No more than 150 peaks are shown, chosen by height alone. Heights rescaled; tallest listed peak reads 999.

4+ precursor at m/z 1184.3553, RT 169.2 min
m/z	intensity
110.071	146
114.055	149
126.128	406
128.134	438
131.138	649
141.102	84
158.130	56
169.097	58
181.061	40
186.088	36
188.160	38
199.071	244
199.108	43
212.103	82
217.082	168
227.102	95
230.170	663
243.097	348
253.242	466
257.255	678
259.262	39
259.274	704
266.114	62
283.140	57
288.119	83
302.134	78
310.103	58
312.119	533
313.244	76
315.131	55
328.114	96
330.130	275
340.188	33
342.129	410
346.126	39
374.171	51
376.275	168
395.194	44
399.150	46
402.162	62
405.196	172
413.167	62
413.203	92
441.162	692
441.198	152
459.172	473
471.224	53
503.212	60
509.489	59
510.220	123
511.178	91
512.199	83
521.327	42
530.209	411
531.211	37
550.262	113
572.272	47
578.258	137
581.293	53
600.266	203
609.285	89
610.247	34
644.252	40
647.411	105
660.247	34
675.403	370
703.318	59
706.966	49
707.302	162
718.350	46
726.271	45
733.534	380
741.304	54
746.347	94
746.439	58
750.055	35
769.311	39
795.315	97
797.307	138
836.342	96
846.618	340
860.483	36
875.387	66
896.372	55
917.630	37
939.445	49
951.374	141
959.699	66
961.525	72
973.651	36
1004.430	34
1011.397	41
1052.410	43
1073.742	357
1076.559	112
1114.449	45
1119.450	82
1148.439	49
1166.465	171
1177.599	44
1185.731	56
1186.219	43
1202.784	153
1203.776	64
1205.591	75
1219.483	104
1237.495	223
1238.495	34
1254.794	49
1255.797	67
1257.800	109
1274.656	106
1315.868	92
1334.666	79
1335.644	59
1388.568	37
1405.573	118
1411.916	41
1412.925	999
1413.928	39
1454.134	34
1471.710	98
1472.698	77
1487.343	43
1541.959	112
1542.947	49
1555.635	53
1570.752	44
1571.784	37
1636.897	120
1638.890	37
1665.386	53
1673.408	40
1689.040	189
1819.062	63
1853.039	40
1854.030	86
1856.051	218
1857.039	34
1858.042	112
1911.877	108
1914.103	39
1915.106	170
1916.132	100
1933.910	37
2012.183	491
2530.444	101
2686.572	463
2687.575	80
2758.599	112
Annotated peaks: 376.28 (y1 +K[TMT6plex]), 733.53 (y2 +K[TMT6plex]), 846.62 (y3 +L), 959.70 (y4 +I), 1073.74 (y5 +N), 1202.78 (y6 +E), 1315.87 (y7 +L), 1412.93 (y8 +P), 706.97 (y8(2+)), 1541.96 (y9 +E), 1689.04 (y10 +F), 2012.18 (y13 +PPE), 2686.57 (y17), 1673.41 (y23(2+)), 114.06 (b1 +[Acetyl]-A), 243.10 (b2 +E), 330.13 (b3 +S), 459.17 (b4 +E), 530.21 (b5 +A), 644.25 (b6 +N), 741.30 (b7 +P), 312.12 (b3-18), 441.16 (b4-18), 512.20 (b5-18), 795.32 (b8-17), 302.13 (a3), 141.10 (internal PA-28), 169.10 (internal PA), 186.09 (internal AN), 199.07 (internal ES-18), 199.11 (internal PE-28), 212.10 (internal NP), 217.08 (internal ES), 227.10 (internal PE), 283.14 (internal ANP), 288.12 (internal SEA), 315.13 (internal EAN), 328.11 (internal ESE-18), 340.19 (internal EPL), 342.13 (internal PED), 346.13 (internal ESE), 374.17 (internal PEF), 395.19 (internal PAPE), 402.16 (internal SEAN), 413.17 (internal APED), 441.20 (internal PEDV), 471.22 (internal PPEF), 503.21 (internal PEFE), 510.22 (internal PAPED), 511.18 (internal HEED), 521.33 (internal YK[TMT6plex]), 578.26 (internal PEDVH), 600.27 (internal PPEFE), 609.29 (internal PAPEDV), 675.40 (internal PGYK[TMT6plex]), 707.30 (internal PEDVHE), 110.07 (immonium H), 230.17 (intact tag), 126.13 (reporter ion), 128.13 (reporter ion), 131.14 (reporter ion), 531.21 (b5 13C), 1413.93 (y8 13C), 2687.58 (y17 13C)
Candidate peptides: {"[Acetyl]-AESEANPAPEDVHEEDTNAPGYK[TMT6plex]PPEFEPLENILK[TMT6plex]K[TMT6plex]": 0.99}
Precursor mass error: -0.8 ppm; Intensity explained: 62%; Protein match: Rho GDP-dissociation inhibitor 3 (MGAL_10B057277, A0A8B6CJ27); Measured neutral mass: 4733.392 Da; Stretches of unproven order: A8-H13, E14-A19, P20-K23, P24-E26

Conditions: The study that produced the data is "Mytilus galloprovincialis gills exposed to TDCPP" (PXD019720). Material from Mytilus galloprovincialis was analysed. Recorded for this sample: run type: fraction series; material: gills; mixed conditions: control, solvent control (acetone) and TDCPP 10 µg/L at 7 and 28 days; extract: high pH reversed-phase peptide fraction; fraction: fraction 5. Proteins were cut into peptides with trypsin. Recorded on LTQ Orbitrap Elite.